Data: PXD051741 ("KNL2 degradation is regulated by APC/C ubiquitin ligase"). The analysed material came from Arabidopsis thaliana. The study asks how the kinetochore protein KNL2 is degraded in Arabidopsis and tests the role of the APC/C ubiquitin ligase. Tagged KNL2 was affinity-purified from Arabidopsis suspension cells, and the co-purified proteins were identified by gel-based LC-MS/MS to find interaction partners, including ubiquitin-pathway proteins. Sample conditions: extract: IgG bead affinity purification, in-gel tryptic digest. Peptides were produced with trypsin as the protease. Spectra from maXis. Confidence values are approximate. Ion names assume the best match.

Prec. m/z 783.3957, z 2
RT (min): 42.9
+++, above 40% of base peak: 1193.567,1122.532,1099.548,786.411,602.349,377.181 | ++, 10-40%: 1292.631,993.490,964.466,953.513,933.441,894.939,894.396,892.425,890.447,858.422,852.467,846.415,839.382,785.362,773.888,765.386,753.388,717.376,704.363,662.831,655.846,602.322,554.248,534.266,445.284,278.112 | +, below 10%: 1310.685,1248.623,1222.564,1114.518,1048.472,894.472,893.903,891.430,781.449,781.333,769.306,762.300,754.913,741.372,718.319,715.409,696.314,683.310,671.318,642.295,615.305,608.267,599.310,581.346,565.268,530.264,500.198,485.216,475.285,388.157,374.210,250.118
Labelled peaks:
500.20  b5
602.32  y6
655.85  y12^2
696.31  b7-H2O
704.36  y13^2
715.41  y7
852.47  y8
953.51  y9
964.47  b9
1310.69  y12
Best hit: ASPDELTHIAGDLAR
Estimated confidence: fairly confident
Runners-up: none
Modified residues: none | Elemental formula: C66H108N20O24 | Error: -4.9 ppm | Bonds covered: 7 of 14 | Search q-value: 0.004